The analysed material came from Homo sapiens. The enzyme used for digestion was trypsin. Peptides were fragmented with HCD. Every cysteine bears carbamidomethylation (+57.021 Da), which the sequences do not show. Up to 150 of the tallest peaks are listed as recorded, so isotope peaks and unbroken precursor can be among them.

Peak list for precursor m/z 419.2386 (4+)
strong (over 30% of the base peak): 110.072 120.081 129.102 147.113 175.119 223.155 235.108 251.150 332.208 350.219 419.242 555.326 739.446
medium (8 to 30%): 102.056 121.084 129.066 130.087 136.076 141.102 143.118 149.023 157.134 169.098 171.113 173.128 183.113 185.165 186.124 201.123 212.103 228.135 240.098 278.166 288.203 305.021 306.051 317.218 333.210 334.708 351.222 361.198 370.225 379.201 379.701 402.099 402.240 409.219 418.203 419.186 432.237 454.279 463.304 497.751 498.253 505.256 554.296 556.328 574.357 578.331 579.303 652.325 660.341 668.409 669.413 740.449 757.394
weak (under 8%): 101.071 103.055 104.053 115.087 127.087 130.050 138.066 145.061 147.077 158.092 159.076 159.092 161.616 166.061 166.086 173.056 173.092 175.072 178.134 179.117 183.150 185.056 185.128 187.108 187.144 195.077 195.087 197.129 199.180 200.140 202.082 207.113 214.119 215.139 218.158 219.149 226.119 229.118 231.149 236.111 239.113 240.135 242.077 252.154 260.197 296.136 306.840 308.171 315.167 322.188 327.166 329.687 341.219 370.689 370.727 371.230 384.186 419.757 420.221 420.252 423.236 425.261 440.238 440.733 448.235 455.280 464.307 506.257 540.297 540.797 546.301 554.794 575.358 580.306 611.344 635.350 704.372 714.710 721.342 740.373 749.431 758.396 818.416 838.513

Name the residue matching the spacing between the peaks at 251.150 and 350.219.
The gap amounts to 99.069; the matching residue is valine (V) at residue mass 99.068.

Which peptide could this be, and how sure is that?
HIVIDGSNVAITHGLK
Est. probability: 99%

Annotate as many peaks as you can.
147.113  y1 +K
260.197  y2 +L
317.218  y3 +G
454.279  y4 +H
555.326  y5 +T
278.166  y5 2+
668.409  y6 +I
334.708  y6 2+
739.446  y7 +A
370.225  y7 2+
838.513  y8 +V
251.150  b2 +HI
350.219  b3 +V
463.304  b4 +I
578.331  b5 +D
635.350  b6 +G
129.102  y1-H2O
130.087  y1-NH3
540.297  y11-NH3 2+
332.208  b3-H2O
704.372  b7-H2O
818.416  b8-H2O
223.155  a2
419.242  precursor 4+
296.136  internal-THG
308.171  internal-HGL
409.219  internal-ITHG
423.236  internal-AITH
110.072  imm H
252.154  b2 iso1
333.210  b3-H2O iso1
351.222  b3 iso1
370.727  y7 2+ iso1
371.230  y7 2+ iso2
455.280  y4 iso1
464.307  b4 iso1
540.797  y11-NH3 2+ iso1
556.328  y5 iso1
669.413  y6 iso1
740.449  y7 iso1

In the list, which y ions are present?
y1, y2, y3, y4, y5, y6, y7 and y8.